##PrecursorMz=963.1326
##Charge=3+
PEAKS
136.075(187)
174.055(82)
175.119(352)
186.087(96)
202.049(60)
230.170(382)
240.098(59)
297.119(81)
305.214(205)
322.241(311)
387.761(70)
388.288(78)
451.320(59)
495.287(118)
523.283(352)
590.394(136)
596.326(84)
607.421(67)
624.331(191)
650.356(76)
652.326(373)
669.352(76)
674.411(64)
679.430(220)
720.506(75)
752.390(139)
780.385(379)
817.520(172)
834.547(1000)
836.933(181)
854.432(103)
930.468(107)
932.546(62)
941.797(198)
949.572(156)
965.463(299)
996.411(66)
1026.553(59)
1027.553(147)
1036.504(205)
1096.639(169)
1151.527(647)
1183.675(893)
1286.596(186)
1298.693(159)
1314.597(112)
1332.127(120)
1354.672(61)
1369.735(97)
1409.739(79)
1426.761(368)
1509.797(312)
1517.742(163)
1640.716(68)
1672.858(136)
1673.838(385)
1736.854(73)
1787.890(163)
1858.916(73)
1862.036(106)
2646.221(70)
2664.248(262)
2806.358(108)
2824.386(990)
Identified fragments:
- y1 +R, 175.119
- y2 +K[TMTpro], 607.421
- y3 +I, 720.506
- y4 +N, 834.547
- y5 +D, 949.572
- y6 +F, 1096.639
- y7 +S, 1183.675
- y8 +D, 1298.693
- y9 +A, 1369.735
- y10 +G, 1426.761
- y12 +YM[Oxidation], 1736.854
- b1 +[TMTpro]-W[Dioxidation], 523.283
- b2 +E, 652.326
- b3 +Q, 780.385
- b5 +GQ, 965.463
- b6 +A, 1036.504
- b7 +D, 1151.527
- b8 +Y, 1314.597
- y2-NH3, 590.394
- y4-NH3, 817.520
- y5-NH3, 932.546
- y10-NH3, 1409.739
- y11-CH4SO, 1509.797
- y12-CH4SO, 1672.858
- y13-CH4SO, 1787.890
- y14-CH4SO, 1858.916
- b12-CH4SO, 1640.716
- a1, 495.287
- a2, 624.331
- a3, 752.390
- a8, 1286.596
- prec-CH4SO 3+, 941.797
- QG internal, 186.087
- Imm-Y, 136.075
- tag ion, 305.214
First choice: [TMTpro]-W[Dioxidation]EQGQADYM[Oxidation]GADSFDNIK[TMTpro]R, 0.90
Mods: a TMTpro tag on the N-terminus, dioxidation on W1, oxidation on M9 and a TMTpro tag on K18
Theoretical neutral mass: 2886.3740 Da
Precursor mass error: +0.7 ppm
Share of listed intensity explained: 64%
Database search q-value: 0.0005
From protein: Glycogenin-1 (Gyg1, Q9R062)
Species: Mus musculus

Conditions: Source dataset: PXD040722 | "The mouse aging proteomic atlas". Sampled organism(s): Mus musculus. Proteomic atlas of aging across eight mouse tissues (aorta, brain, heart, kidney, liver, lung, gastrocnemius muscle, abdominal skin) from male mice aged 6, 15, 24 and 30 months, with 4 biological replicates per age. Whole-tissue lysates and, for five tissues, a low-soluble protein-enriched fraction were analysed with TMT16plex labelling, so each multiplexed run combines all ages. The sample: strain: C57BL/6J; genotype: wild type; mixed in run: ages 6, 15, 24 and 30 months. Protease used: trypsin. Run on Orbitrap Fusion Lumos.